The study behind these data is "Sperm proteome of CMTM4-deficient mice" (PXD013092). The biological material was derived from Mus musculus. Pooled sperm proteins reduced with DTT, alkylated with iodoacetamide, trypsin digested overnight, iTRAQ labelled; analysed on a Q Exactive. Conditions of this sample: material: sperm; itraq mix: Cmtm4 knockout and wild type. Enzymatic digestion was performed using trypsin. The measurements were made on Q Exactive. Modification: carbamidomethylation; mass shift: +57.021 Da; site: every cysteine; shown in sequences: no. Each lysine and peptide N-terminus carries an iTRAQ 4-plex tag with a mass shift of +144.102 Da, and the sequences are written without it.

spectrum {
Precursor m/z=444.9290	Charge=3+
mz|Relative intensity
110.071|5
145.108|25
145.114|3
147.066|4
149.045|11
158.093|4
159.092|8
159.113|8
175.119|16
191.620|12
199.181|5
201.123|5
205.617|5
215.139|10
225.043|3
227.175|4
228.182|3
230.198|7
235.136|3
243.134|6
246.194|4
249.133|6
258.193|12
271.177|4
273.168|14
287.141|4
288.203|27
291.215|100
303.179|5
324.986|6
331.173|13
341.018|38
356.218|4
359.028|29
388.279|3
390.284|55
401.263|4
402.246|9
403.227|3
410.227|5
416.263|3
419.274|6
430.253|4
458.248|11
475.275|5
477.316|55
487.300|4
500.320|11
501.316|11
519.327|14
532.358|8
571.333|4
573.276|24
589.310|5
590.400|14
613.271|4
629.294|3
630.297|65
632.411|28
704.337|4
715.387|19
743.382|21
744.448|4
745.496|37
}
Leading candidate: QGQDGLLSVK
Confidence: near certain
Monoisotopic mass: 1331.7652 Da | Mass error: -0.1 ppm | Explained intensity: 50% | Cleavages seen: 8 of 9 | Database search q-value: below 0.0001 | Protein match: Endoplasmic reticulum resident protein 29 (Erp29, P57759) | Protein positions: 185-194
Peak labels: 291.22 (y1); 630.30 (b5); 390.28 (y2); 477.32 (y3); 145.11 (intact tag); 573.28 (b4); 743.38 (b6); 715.39 (a6); 273.17 (b1); 590.40 (y4); 458.25 (b3); 199.18 (LL-CO internal); 201.12 (LS internal); 613.27 (b5-NH3); 227.18 (LL internal); 430.25 (a3)